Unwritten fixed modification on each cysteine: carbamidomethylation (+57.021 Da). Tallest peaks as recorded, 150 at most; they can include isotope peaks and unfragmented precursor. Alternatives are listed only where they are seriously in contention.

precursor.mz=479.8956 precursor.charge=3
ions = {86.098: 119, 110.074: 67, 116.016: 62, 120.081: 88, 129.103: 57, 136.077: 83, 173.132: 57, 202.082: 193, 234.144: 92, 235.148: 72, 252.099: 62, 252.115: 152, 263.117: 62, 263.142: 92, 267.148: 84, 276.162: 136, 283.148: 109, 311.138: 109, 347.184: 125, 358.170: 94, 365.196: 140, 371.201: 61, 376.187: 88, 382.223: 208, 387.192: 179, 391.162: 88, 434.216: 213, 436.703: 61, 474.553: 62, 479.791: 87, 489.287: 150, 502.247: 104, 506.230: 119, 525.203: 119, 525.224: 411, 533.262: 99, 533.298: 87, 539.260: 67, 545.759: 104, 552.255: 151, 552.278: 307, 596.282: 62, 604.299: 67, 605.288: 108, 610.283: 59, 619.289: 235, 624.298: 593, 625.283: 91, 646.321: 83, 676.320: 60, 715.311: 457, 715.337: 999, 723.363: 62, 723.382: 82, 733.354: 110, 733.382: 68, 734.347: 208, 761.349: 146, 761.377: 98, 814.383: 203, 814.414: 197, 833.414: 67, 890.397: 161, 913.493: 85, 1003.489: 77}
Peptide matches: {"HNLCVVYFEEK": 0.90}
Formula: C65H96N16O19S; Matched intensity: 44%; Bonds covered: 8 of 10; Organism: Homo sapiens
Assignments: Imm-L/I (86.098); Imm-H (110.074); Imm-F (120.081); y1-H2O (129.103); Imm-Y (136.077); b2 (252.115); b4++ (263.117); y2 (276.162); b3-H2O (347.184); y5++ (358.170); b3 (365.196); y3-H2O (387.192); y10+++ (434.216); b4 (525.224); y4 (552.278); b5 (624.298); y5 (715.337); b6 (723.363); y6 (814.414)

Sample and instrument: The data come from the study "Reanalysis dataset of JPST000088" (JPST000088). Species: Homo sapiens. Raw data were re-searched with three search engines and a combined score under target-decoy FDR control. Runs are repeated analyses of the same fibroblast line, with no experimental groups. Proteolysis: trypsin. Instrument for these spectra: TripleTOF 5600.